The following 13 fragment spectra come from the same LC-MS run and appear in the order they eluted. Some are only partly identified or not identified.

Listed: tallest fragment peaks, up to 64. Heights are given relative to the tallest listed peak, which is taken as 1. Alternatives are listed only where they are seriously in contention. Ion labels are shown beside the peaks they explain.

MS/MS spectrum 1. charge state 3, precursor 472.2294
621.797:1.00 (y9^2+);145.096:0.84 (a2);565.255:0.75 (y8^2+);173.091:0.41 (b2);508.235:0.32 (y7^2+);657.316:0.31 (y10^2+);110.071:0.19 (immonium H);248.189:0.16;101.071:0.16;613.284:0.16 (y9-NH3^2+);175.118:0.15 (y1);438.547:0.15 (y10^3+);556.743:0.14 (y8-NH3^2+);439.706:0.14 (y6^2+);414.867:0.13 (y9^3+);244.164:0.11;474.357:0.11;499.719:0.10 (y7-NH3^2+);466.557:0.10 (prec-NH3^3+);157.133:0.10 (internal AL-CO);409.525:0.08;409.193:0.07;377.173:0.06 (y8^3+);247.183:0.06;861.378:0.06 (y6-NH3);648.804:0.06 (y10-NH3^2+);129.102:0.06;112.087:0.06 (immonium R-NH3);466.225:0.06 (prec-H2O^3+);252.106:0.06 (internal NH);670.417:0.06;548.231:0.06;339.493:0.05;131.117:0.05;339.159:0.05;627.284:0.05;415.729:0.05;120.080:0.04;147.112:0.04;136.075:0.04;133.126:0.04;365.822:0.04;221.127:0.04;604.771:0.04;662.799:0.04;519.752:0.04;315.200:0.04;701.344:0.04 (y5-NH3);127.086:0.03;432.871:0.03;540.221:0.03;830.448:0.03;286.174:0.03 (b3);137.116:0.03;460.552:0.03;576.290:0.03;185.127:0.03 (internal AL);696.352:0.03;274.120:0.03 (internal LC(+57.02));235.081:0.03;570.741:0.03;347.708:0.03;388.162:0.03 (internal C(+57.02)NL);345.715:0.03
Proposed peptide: TALNHC(+57.02)NLC(+57.02)RR
Confidence in the match: very high, 99%
Molecular formula: C55H95N23O17S2 | Monoisotopic mass: 1413.6718 Da | Order taken from the database: C6-R10

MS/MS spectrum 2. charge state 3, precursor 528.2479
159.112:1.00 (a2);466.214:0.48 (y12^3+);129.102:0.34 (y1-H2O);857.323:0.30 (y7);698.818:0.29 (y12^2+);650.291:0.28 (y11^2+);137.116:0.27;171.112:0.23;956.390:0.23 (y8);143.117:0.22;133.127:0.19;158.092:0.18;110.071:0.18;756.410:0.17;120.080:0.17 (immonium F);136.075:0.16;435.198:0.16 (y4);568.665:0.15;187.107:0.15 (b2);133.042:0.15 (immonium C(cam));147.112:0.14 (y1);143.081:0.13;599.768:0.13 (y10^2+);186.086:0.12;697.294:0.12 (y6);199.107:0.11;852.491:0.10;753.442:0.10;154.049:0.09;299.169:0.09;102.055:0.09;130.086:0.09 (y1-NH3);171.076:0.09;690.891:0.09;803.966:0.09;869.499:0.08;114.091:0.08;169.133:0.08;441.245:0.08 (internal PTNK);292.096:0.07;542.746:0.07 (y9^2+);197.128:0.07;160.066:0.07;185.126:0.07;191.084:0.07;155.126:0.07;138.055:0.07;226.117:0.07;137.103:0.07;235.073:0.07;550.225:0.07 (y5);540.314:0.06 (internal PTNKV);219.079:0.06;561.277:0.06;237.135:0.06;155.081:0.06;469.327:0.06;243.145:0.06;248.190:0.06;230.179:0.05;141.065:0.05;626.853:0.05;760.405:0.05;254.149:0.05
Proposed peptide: SVPTNKVC(+57.02)FDC(+57.02)GAK
Confidence in the match: very high, 99%
Molecular formula: C66H107N19O22S2 | Monoisotopic mass: 1581.7279 Da | Order taken from the database: S1-V2, C11-A13

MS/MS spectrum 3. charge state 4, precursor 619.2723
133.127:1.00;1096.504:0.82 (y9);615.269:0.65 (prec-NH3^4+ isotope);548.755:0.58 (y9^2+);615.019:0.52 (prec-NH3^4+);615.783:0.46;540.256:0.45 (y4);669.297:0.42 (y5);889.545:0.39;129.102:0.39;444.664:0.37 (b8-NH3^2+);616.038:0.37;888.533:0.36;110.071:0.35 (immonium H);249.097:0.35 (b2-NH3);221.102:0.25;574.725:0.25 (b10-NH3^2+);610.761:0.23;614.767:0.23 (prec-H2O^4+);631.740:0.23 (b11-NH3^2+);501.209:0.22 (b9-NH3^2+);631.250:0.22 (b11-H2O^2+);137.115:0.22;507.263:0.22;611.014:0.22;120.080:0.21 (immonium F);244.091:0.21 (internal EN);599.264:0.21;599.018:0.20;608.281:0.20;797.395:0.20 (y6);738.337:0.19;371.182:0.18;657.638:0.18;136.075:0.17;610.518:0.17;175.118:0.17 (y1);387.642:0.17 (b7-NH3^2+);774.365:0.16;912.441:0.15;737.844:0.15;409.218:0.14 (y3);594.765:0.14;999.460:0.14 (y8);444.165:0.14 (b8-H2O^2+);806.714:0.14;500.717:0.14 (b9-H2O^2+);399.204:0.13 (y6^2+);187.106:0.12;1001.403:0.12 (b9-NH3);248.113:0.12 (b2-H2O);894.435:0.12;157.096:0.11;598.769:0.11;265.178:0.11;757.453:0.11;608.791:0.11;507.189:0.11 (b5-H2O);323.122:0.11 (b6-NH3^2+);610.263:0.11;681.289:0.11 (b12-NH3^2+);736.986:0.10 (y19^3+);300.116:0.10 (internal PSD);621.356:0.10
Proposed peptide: QHSGDHENLM(+15.99)NVPSDKEMFSR
Confidence in the match: high, 90%
Molecular formula: C101H156N32O37S2 | Monoisotopic mass: 2473.0751 Da | Order taken from the database: Q1-H2, S3-V12, S14-D15, F19-S20

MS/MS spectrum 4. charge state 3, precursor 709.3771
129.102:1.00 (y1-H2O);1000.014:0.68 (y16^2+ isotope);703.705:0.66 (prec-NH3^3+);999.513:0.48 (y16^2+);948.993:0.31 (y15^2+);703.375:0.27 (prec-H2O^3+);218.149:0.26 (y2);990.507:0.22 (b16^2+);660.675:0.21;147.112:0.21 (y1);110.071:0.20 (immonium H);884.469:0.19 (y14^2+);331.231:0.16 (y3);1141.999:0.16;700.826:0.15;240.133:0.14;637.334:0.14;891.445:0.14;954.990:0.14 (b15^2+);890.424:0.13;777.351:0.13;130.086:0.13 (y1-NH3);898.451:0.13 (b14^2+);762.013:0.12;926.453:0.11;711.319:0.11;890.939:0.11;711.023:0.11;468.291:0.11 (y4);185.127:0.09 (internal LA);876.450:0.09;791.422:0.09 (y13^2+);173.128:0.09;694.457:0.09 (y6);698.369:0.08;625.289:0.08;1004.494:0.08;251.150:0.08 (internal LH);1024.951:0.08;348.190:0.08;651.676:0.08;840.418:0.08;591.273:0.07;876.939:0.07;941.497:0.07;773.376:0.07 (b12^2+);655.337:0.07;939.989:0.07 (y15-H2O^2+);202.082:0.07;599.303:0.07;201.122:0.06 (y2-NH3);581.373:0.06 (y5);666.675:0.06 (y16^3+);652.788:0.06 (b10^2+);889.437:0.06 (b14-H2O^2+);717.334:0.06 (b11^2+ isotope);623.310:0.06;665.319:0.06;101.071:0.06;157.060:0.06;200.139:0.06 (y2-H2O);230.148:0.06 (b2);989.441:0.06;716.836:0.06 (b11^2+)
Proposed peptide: KTEWSREEEEKLLHLAK
Confidence in the match: very high, 99%
Molecular formula: C94H152N26O30 | Monoisotopic mass: 2125.1168 Da | Order taken from the database: S5-E10

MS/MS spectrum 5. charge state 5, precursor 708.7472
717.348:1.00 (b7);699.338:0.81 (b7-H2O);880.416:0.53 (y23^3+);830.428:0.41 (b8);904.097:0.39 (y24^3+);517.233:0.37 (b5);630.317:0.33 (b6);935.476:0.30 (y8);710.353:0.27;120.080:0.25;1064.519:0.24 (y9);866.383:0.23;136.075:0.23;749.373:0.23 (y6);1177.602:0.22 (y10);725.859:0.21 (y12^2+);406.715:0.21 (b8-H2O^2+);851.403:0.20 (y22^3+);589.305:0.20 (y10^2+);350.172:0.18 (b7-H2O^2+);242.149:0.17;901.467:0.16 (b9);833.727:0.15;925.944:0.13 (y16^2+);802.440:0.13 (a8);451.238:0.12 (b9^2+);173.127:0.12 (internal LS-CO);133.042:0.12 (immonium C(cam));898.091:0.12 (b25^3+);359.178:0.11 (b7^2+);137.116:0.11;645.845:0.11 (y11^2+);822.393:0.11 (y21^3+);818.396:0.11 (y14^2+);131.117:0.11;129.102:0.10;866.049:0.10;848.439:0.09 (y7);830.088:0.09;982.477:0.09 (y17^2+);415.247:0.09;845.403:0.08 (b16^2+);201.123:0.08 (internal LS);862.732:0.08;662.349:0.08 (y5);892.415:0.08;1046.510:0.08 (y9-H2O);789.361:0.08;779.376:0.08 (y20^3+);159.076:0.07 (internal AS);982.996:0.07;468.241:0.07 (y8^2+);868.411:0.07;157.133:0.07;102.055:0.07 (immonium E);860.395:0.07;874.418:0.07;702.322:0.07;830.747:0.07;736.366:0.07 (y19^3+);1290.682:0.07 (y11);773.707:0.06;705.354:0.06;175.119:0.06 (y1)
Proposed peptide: RASSDLSIASSEEDKLSQNAC(+57.02)ILESVSEKTER
Confidence in the match: very high, 99%
Molecular formula: C143H243N43O59S | Monoisotopic mass: 3538.7057 Da | Order taken from the database: R1-D5, D14-K15, S17-Q18, N19-A20, E28-E31

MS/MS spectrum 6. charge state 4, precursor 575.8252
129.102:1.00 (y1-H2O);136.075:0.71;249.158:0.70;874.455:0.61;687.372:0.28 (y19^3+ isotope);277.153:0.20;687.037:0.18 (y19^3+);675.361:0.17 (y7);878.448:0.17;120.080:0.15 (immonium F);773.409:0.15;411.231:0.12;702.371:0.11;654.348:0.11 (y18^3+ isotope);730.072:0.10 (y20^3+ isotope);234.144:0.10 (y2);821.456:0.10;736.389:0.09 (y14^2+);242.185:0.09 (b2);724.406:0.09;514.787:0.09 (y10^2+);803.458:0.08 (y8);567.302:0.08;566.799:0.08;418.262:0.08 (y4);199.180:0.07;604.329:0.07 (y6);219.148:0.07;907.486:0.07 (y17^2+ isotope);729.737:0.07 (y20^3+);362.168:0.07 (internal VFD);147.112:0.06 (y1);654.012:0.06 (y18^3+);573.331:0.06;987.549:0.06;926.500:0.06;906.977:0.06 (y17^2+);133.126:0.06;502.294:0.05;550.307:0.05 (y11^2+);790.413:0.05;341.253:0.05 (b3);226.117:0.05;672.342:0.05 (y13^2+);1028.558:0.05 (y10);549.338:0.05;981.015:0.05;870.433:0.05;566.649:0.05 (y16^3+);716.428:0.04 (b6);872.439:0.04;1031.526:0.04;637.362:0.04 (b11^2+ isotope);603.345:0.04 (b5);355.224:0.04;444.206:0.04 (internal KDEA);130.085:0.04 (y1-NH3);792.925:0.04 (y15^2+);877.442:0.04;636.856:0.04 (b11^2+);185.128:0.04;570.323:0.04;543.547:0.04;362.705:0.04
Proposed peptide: LKVFDLLKDEAPQKAADIASK
Confidence in the match: very high, 99%
Molecular formula: C104H174N26O32 | Monoisotopic mass: 2299.2787 Da | Order taken from the database: D9-E10, P12-Q13, A16-D17, I18-A19

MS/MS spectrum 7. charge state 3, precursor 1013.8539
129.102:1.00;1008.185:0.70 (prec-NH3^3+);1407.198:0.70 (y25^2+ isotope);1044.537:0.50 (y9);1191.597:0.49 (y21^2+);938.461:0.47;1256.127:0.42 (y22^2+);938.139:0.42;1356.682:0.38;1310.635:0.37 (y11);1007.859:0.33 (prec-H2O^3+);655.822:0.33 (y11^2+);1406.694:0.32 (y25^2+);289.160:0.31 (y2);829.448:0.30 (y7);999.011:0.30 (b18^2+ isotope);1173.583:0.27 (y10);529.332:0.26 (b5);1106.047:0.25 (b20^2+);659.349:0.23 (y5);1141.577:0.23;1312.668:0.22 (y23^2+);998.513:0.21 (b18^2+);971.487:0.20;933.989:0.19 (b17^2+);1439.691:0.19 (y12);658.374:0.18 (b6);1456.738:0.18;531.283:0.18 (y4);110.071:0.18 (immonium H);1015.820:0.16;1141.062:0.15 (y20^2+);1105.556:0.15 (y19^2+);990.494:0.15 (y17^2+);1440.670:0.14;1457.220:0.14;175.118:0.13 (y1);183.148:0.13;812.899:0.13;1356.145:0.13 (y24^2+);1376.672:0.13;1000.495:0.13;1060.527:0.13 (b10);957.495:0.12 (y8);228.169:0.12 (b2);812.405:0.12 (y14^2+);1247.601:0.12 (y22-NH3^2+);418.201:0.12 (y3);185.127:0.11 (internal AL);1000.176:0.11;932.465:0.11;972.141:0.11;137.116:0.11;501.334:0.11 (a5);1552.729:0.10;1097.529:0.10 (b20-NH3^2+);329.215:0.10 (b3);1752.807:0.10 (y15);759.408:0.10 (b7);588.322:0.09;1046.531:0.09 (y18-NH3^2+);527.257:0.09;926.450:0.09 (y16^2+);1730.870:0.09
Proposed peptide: KVTSLETATEKVEALEHESQGLQLENR
Confidence in the match: very high, 99%
Molecular formula: C128H215N37O48 | Monoisotopic mass: 3038.5520 Da | Order taken from the database: K1-V2, T9-E10, A14-L15, G21-L22

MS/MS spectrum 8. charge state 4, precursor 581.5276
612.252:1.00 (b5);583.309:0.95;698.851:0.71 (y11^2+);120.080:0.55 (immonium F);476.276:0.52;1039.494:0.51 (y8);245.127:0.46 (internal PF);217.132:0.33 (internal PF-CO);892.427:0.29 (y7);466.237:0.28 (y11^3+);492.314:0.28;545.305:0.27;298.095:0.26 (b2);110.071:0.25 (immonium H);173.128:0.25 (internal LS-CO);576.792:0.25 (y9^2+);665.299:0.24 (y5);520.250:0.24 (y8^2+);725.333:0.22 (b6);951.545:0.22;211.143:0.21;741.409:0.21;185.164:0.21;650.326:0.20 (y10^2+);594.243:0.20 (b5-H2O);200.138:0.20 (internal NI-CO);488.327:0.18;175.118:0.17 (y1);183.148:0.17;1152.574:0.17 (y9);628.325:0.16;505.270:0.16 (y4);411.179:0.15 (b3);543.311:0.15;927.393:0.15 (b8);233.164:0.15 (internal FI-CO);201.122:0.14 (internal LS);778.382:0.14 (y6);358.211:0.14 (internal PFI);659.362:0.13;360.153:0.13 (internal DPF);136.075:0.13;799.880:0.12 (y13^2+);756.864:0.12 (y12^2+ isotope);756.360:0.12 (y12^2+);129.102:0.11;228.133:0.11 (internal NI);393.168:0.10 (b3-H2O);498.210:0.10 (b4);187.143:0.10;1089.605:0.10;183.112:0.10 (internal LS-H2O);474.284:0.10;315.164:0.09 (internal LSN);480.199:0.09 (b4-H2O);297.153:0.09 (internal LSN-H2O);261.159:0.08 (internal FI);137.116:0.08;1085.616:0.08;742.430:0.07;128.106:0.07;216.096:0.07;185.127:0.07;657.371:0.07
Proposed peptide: HC(+57.02)LSNISDPFIFNLC(+57.02)SKDR
Confidence in the match: very high, 99%
Molecular formula: C100H155N29O31S2 | Monoisotopic mass: 2322.0885 Da | Order taken from the database: H1-C2, S16-D18

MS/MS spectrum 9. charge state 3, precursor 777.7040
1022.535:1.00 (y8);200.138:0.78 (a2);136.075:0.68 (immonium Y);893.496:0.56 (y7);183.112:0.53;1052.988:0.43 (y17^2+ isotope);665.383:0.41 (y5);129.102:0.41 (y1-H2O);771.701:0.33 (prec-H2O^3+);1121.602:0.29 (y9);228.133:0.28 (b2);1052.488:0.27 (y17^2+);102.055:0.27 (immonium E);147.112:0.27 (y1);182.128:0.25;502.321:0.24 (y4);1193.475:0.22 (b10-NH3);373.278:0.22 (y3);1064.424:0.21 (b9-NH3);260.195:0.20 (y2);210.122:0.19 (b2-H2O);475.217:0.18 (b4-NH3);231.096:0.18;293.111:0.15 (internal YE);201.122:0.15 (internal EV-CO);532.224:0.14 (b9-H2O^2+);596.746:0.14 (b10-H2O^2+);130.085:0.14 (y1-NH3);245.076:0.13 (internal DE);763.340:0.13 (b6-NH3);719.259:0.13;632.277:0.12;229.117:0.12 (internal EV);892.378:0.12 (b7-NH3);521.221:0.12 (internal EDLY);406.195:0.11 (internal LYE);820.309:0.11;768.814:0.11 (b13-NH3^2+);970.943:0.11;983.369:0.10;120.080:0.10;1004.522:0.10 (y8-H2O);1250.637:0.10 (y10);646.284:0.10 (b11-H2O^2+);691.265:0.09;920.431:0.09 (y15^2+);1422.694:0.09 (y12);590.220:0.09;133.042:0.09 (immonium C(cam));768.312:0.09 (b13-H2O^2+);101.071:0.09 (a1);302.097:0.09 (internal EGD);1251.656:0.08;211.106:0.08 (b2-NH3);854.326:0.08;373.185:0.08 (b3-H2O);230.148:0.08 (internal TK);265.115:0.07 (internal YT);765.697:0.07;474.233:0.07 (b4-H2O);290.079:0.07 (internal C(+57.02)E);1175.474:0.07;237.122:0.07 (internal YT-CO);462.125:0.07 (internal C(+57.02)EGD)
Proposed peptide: QVYTKC(+57.02)EGDEVEDLYELLK
Confidence in the match: very high, 99%
Molecular formula: C102H159N23O37S | Monoisotopic mass: 2330.0988 Da | Order taken from the database: Q1-V2, Y3-T4, K5-E7, G8-D9, D13-L14

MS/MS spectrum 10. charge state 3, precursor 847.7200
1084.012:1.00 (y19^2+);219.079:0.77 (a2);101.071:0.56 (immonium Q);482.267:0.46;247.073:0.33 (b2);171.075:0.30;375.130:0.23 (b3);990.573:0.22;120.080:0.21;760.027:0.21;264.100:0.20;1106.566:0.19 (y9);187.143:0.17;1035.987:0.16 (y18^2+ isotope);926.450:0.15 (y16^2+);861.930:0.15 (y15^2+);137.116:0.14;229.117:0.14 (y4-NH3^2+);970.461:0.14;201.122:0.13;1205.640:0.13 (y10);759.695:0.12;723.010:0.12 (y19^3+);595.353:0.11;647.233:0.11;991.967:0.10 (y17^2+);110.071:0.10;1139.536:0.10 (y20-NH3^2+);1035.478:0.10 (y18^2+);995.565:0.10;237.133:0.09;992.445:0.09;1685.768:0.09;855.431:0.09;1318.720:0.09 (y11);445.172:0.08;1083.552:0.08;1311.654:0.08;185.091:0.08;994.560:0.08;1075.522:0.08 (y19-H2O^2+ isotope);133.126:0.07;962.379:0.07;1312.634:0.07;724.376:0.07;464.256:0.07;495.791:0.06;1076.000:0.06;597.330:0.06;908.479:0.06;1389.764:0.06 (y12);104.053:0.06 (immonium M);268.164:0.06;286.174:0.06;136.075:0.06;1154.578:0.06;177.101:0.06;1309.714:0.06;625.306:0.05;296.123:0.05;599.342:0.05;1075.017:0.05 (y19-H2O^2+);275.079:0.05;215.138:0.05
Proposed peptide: DMQPSMESDMALVKDM(+15.99)ELPTEK
Confidence in the match: high, 90%
Molecular formula: C104H173N25O40S4 | Monoisotopic mass: 2540.1154 Da | Order taken from the database: D1-M2, S8-M10, K14-K22

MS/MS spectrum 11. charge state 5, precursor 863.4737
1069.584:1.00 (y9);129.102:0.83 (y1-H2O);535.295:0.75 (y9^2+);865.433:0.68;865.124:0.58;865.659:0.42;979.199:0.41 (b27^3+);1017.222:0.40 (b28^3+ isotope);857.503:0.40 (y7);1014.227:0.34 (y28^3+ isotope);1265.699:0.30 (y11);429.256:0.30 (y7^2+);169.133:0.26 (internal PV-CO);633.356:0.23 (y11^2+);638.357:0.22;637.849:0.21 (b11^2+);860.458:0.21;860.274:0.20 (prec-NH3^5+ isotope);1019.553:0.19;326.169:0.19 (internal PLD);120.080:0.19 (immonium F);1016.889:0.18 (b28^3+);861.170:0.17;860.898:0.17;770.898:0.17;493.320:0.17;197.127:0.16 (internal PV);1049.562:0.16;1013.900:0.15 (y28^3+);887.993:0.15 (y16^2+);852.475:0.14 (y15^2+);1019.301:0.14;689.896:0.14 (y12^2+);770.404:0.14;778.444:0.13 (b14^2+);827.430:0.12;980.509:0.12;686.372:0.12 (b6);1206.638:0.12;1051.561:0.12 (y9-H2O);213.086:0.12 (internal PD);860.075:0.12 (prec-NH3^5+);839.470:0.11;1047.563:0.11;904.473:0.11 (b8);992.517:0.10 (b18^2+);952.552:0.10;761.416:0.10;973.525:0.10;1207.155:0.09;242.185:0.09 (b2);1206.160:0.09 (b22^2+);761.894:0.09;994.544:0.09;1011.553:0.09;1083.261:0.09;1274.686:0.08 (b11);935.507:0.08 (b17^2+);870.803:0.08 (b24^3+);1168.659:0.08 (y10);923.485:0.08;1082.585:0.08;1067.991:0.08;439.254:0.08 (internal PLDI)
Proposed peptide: KISELDAFLKEPALNEANLSNLKAPLDIPVPDPVKEKEK
Confidence in the match: high, 90%
Molecular formula: C195H322N48O61 | Monoisotopic mass: 4312.3570 Da | Order taken from the database: K1-I2, S3-D6, A7-F8, L9-E11, P12-L14, N15-A17, L19-L22, P25-D27, P31-D32, P33-K39

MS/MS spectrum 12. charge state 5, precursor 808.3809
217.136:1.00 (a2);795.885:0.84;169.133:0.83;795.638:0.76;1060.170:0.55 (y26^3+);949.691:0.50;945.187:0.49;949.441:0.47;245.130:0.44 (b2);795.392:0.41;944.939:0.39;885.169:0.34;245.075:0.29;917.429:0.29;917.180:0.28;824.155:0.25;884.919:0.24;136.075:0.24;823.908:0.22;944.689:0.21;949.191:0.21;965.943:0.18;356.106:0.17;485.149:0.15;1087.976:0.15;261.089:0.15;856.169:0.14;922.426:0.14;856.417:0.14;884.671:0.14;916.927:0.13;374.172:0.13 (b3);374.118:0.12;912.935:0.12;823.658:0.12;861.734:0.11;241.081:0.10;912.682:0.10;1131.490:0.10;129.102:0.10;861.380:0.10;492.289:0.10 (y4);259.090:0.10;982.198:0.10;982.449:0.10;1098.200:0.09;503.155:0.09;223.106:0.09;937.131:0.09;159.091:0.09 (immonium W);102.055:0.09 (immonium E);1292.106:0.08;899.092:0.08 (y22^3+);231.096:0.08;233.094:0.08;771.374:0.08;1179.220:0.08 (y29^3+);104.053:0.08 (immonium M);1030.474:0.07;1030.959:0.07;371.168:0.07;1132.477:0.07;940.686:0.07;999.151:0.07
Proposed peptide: LMEEDELPSWIIKDDAEVERLTC(+57.02)EEEEEKIFGR
Confidence in the match: low, 60%

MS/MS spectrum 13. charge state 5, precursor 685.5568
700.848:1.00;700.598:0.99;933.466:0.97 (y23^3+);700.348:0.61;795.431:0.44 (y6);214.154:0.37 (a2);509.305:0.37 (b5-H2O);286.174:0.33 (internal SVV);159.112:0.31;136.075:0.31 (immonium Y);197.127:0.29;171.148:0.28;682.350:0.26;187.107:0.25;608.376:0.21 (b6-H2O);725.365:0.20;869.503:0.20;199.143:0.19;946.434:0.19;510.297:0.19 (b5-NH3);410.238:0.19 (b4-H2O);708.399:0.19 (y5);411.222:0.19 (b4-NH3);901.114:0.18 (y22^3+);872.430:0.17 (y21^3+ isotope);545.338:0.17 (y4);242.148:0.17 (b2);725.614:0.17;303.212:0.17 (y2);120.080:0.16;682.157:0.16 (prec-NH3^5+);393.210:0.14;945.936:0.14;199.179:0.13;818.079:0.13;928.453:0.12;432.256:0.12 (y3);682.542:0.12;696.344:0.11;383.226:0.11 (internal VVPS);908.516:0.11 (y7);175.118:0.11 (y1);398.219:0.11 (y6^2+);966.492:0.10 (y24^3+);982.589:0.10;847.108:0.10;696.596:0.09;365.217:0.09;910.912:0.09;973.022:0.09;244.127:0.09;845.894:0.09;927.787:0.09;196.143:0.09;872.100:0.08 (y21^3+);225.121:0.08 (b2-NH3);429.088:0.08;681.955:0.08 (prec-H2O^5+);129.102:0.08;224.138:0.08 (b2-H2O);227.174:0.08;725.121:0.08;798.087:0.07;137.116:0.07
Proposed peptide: QLSVVVPSYNEEKRLPVMMDEALSYLEKR
Confidence in the match: high, 90%
Molecular formula: C151H247N39O47S2 | Monoisotopic mass: 3422.7578 Da | Order taken from the database: Q1-L2, S3-V5, Y9-A22

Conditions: The sample material stems from Homo sapiens. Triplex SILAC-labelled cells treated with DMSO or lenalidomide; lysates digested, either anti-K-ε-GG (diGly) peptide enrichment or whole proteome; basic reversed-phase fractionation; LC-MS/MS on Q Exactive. Sample details: extract: whole proteome; method: triplex SILAC (light/medium/heavy), basic reversed-phase fractionation, Q Exactive; silac mix: light lenalidomide 1 uM, medium lenalidomide 10 uM, heavy DMSO; fraction: 22. The protein sample was treated with trypsin for digestion. Fragmentation type: HCD.